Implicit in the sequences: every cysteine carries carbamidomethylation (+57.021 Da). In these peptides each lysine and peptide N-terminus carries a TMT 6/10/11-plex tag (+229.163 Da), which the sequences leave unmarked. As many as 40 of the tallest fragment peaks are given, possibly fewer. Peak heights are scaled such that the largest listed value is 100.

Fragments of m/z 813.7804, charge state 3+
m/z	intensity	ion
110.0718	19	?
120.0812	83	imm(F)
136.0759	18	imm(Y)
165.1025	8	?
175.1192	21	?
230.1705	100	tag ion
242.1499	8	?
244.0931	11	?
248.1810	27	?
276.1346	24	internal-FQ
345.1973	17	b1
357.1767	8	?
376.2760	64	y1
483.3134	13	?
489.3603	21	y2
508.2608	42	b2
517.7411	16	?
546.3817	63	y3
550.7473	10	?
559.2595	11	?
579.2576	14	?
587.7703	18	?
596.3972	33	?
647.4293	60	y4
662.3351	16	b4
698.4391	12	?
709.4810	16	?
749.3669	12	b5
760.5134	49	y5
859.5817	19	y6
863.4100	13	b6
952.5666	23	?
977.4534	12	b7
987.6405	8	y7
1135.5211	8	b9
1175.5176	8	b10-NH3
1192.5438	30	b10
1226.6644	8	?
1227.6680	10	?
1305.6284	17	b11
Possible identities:
* DYPGSNNGTGLFQVLTGLK	99%
Chemical formula: C104[13C]8H177N25[15N]2O33
Calculated monoisotopic mass: 2438.3211 Da
Mass error: -0.7 ppm
Share of listed intensity explained: 70%
Bond coverage: 16 of 18
Observed mass: 2438.319 Da

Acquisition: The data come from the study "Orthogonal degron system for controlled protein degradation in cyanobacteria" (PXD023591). The sample is from Synechococcus elongatus PCC 7942 = FACHB-805. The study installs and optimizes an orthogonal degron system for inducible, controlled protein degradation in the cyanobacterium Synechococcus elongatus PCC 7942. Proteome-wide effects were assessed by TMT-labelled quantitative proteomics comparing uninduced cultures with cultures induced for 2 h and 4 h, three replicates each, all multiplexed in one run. Sample details: strain: PCC 7942; method: TMT labelling, nanoLC-MS/MS Q Exactive HF-X, HCD DDA; mixed conditions: uninduced, 2 h induced, 4 h induced degron system (3 replicates each). Protein digestion was performed with trypsin.